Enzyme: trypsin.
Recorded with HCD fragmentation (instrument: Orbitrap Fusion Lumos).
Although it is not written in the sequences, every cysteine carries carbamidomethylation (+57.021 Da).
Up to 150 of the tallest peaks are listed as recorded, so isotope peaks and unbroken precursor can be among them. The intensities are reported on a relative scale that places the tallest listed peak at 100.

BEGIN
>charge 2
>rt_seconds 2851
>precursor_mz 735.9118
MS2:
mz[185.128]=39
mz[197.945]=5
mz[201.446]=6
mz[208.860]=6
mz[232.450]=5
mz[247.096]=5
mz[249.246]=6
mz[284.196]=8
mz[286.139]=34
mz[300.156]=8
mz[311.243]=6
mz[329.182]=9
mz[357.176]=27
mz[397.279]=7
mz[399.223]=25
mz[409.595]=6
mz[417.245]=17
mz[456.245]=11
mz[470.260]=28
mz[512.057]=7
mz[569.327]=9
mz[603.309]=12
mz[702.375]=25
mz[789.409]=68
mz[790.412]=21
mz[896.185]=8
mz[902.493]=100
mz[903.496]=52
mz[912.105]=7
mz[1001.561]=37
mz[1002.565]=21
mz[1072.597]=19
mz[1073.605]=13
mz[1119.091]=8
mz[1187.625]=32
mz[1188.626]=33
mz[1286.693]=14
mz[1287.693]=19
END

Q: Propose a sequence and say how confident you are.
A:
  IAVDAVLSVADLER: 0.99

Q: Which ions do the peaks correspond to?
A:
y3: 417.245
y5: 603.309
y6: 702.375
y7: 789.409
y8: 902.493
y9: 1001.561
y10: 1072.597
y11: 1187.625
y12: 1286.693
b2: 185.128
b3: 284.196
b4: 399.223
b5: 470.260
b6: 569.327
internal-AVD: 286.139
internal-ADL: 300.156
internal-AVDA: 357.176
y7 iso1: 790.412
y8 iso1: 903.496
y9 iso1: 1002.565
y10 iso1: 1073.605
y11 iso1: 1188.626
y12 iso1: 1287.693